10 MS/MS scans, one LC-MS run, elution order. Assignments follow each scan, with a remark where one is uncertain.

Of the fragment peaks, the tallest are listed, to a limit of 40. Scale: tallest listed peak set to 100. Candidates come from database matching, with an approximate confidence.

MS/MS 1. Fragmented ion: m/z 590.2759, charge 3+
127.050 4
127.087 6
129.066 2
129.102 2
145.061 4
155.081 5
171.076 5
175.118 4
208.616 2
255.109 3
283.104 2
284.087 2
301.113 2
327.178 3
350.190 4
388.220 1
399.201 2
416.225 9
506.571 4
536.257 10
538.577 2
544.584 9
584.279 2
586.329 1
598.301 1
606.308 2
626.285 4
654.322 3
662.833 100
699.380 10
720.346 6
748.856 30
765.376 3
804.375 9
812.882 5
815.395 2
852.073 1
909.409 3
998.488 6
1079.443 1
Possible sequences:
- GSQGDP(+15.99)GRP(+15.99)GEP(+15.99)GLP(+15.99)GAR: 0.75
Precursor neutral mass: 1767.806 Da
Annotated peaks: 127.050 b2-H2O | 129.066 internal GA | 145.061 b2 | 171.076 internal P(+15.99)G | 175.118 y1 | 208.616 y4++ | 255.109 b3-H2O | 301.113 internal QGD | 327.178 internal P(+15.99)GR | 350.190 y7++ | 399.201 y4-NH3 | 416.225 y4 | 584.279 prec-H2O+++ | 586.329 y6 | 606.308 y12++ | 626.285 internal P(+15.99)GRP(+15.99)GE | 654.322 y13-NH3++ | 662.833 y13++ | 699.380 y7 | 720.346 y14++ | 748.856 y15++ | 804.375 y16-NH3++ | 812.882 y16++ | 998.488 y10

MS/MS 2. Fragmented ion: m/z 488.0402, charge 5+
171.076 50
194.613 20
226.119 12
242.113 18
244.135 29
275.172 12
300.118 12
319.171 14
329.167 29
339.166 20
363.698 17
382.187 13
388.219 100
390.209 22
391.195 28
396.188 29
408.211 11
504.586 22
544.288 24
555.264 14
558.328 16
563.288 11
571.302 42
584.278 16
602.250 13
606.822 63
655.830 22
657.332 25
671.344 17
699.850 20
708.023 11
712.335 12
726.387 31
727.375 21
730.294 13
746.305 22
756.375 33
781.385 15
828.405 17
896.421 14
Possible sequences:
- GSP(+15.99)GPAGP(+15.99)KGSP(+15.99)GEAGRP(+15.99)GEAGLP(+15.99)GAK: 0.20
- GSP(+15.99)GP(+15.99)AGPKGSP(+15.99)GEAGRP(+15.99)GEAGLP(+15.99)GAK: 0.15
Precursor neutral mass: 2435.165 Da
Annotated peaks for the first candidate: 171.076 internal P(+15.99)G | 194.613 y4++ | 226.119 internal GPA | 242.113 internal AGP(+15.99) | 275.172 y3 | 300.118 internal P(+15.99)GE | 339.166 internal P(+15.99)GPA | 382.187 b9-H2O++ | 388.219 y4 | 391.195 b9++ | 396.188 internal P(+15.99)GPAG | 504.586 y16+++ | 558.328 y6 | 571.302 y12++ | 584.278 internal P(+15.99)GEAGR | 606.822 y13++ | 671.344 y14++ | 699.850 y15++ | 708.023 y23+++ | 756.375 y16++ | 781.385 b9 | 828.405 y18++

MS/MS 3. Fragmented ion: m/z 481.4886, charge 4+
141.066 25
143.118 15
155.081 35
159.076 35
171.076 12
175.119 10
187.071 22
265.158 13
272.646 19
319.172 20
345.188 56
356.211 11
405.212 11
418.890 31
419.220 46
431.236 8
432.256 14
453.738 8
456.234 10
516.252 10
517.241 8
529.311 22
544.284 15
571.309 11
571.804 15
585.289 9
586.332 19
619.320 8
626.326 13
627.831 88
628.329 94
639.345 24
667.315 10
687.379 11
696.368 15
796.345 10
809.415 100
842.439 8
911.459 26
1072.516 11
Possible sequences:
- GERGPP(+15.99)GESGAAGPTGPIGSR: 0.35
Precursor neutral mass: 1921.925 Da
Annotated peaks: 159.076 a2 | 175.119 y1 | 187.071 b2 | 265.158 y5++ | 319.172 y3 | 432.256 y4 | 529.311 y5 | 586.332 y6 | 667.315 b7 | 687.379 y7

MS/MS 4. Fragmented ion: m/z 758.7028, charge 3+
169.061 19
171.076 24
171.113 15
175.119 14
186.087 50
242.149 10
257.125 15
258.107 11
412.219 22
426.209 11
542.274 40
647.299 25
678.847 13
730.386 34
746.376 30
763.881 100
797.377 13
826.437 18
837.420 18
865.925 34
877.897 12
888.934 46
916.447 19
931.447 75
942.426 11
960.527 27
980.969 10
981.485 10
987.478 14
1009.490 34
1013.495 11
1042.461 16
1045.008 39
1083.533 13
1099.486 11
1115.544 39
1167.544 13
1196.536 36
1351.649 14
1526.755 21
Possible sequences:
- GQAGVMGFP(+15.99)GP(+15.99)KGAAGEP(+15.99)GKAGER: 0.75
Precursor neutral mass: 2273.087 Da
Annotated peaks: 169.061 b2-NH3 | 171.076 internal P(+15.99)G | 175.119 y1 | 186.087 b2 | 242.149 internal P(+15.99)K | 257.125 b3 | 258.107 internal AGE | 412.219 internal P(+15.99)GP(+15.99)K | 678.847 y14++ | 730.386 y7 | 763.881 y16++ | 837.420 y17++ | 865.925 y18++ | 916.447 y9 | 931.447 y19++ | 987.478 y10 | 1009.490 y21++ | 1045.008 y22++ | 1115.544 y12 | 1526.755 y16

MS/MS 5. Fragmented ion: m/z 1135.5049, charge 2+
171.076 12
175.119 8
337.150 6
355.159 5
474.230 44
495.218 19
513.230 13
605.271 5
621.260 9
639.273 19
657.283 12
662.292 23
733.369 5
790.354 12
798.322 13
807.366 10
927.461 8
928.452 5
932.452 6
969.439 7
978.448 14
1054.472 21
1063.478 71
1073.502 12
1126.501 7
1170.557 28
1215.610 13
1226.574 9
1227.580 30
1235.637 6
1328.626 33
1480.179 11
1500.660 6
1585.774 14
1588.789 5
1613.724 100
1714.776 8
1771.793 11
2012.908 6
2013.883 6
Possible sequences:
- GSP(+15.99)GPSGTP(+15.99)GDTGPP(+15.99)GLQGMP(+15.99)GER: 0.75
Precursor neutral mass: 2268.995 Da
Annotated peaks: 171.076 internal P(+15.99)G | 175.119 y1 | 355.159 internal SP(+15.99)GP | 474.230 y4 | 513.230 internal P(+15.99)GPSGT | 605.271 y5 | 639.273 b8-H2O | 657.283 b8 | 662.292 y6 | 790.354 y7 | 807.366 y16++ | 969.439 y20-H2O++ | 978.448 y20++ | 1054.472 y22-H2O++ | 1063.478 y22++ | 1073.502 y10 | 1126.501 prec-H2O++ | 1170.557 y11 | 1227.580 y12 | 1328.626 y13 | 1613.724 y16 | 1714.776 y17 | 1771.793 y18 | 2012.908 y21

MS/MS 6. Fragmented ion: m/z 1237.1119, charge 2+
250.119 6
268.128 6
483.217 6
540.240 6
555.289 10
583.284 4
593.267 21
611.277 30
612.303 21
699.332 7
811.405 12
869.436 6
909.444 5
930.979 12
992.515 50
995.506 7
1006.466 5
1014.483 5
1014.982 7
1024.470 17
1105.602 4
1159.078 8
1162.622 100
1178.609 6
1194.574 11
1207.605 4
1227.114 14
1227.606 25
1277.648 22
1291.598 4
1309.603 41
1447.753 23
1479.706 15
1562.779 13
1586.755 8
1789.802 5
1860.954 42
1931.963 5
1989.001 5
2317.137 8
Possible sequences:
- GARGPTGKP(+15.99)GPKGTSGGDGPP(+15.99)GPPGER: 0.20
- GARGP(+15.99)TGKP(+15.99)GPKGTSGGDGPPGPPGER: 0.05
Precursor neutral mass: 2472.209 Da
Annotated peaks for the first candidate: 555.289 y5 | 612.303 y6 | 992.515 b11

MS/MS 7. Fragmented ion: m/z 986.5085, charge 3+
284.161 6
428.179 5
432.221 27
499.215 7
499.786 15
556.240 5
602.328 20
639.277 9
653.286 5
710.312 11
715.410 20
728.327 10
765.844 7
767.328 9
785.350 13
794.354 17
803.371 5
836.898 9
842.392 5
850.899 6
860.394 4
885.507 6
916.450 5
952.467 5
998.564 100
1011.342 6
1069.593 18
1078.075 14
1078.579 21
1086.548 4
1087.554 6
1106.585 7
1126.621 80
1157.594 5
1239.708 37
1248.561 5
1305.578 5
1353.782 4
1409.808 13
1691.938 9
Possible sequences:
- GPSGEAGTAGPP(+15.99)GTP(+15.99)GPQGLLGAP(+15.99)GILGLP(+15.99)GSR: 0.35
Precursor neutral mass: 2956.504 Da
Annotated peaks: 284.161 internal P(+15.99)GI | 428.179 b5 | 432.221 y4 | 499.215 b6 | 499.786 y10++ | 556.240 b7 | 602.328 y6 | 639.277 b8-H2O | 710.312 b9-H2O | 715.410 y7 | 728.327 b9 | 767.328 b10-H2O | 785.350 b10 | 885.507 y9 | 998.564 y10 | 1069.593 y11 | 1078.075 y23-H2O++ | 1078.579 y23-NH3++ | 1106.585 y24-H2O++ | 1126.621 y12 | 1239.708 y13 | 1248.561 b15-H2O | 1305.578 b16-H2O | 1409.808 y15 | 1691.938 y18

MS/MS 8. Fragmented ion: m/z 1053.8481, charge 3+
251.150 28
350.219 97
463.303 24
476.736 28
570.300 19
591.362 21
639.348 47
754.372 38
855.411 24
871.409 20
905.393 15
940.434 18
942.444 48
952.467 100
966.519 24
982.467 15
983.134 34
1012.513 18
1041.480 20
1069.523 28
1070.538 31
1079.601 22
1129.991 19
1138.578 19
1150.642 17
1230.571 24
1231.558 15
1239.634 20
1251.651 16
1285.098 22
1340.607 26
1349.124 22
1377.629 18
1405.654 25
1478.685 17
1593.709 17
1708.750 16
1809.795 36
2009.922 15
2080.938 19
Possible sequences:
- VIHLQFNNIASITDDTFC(+57.02)KAN(+0.98)DTSYIR selected as M+2: 0.90
Modified residues: carbamidomethylation on C18 and deamidation on N21
Chemical formula: C138H213N37O46S
Intensity explained: 30%
Protein's organism: Homo sapiens
Precursor neutral mass: 3158.522 Da (M+2 peak)
Annotated peaks: 350.219 b3 | 463.303 b4 | 591.362 b5 | 639.348 y5 | 754.372 y6 | 940.434 y8 | 966.519 b8 | 982.467 y25+++ | 1079.601 b9 | 1150.642 b10

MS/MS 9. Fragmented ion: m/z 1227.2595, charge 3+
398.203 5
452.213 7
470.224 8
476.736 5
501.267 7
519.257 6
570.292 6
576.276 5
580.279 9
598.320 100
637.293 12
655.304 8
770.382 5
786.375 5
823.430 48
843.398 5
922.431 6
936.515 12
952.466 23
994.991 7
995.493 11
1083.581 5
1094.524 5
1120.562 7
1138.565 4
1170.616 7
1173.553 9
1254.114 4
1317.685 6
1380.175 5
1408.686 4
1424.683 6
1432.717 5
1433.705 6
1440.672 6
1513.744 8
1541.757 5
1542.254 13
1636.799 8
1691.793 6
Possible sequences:
- TGDAGPVGPP(+15.99)GPPGPP(+15.99)GPPGPPSAGFDFSFLPQPPQEK: 0.25
- TGDAGPVGPP(+15.99)GPPGPPGPP(+15.99)GPPSAGFDFSFLPQPPQEK: 0.05
Precursor neutral mass: 3678.757 Da
Annotated peaks for the first candidate: 452.213 internal PPQE | 501.267 y4 | 519.257 internal PP(+15.99)GPPG | 598.320 y5 | 637.293 b8-H2O | 655.304 b8 | 823.430 y7 | 922.431 b11 | 936.515 y8 | 994.991 y18++ | 995.493 y18++ M+1 | 1083.581 y9 | 1120.562 y21++ | 1170.616 y10 | 1173.553 b14 | 1254.114 y24++ | 1317.685 y11 | 1432.717 y12 | 1440.672 b17 | 1541.757 y31++ | 1542.254 y31++ M+1 | 1636.799 y14 | 1691.793 b20

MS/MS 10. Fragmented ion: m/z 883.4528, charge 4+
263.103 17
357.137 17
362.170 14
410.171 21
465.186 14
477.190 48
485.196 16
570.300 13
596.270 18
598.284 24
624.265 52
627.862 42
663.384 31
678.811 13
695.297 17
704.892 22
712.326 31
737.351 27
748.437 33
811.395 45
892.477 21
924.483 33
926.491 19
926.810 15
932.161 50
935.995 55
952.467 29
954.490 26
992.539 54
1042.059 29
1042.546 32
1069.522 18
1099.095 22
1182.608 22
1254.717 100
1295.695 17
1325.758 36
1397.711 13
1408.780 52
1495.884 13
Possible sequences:
- DVFDFIPGSDQLNVISC(+57.02)QGLAPSQGRP(+15.99)GLSLVK: 0.30
Precursor neutral mass: 3529.782 Da
Annotated peaks: 263.103 internal FD | 362.170 b3 | 410.171 internal FDF | 477.190 b4 | 596.270 a5 | 598.284 internal PGSDQL | 624.265 b5 | 627.862 y12++ | 663.384 y13++ | 737.351 b6 | 748.437 y15++ | 892.477 y17++ | 932.161 y27+++ | 935.995 y18++ | 992.539 y19++ | 1042.059 y20++ | 1099.095 y21++ | 1254.717 y12 | 1325.758 y13 | 1397.711 y27++ | 1495.884 y15

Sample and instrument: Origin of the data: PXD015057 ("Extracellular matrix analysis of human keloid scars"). In terms of species, the sample is from Homo sapiens. Sample details: material: dermis (de-epithelialized skin); extract: 4 M guanidine hydrochloride (integral ECM fraction). Digest: trypsin. Recorded on Q Exactive.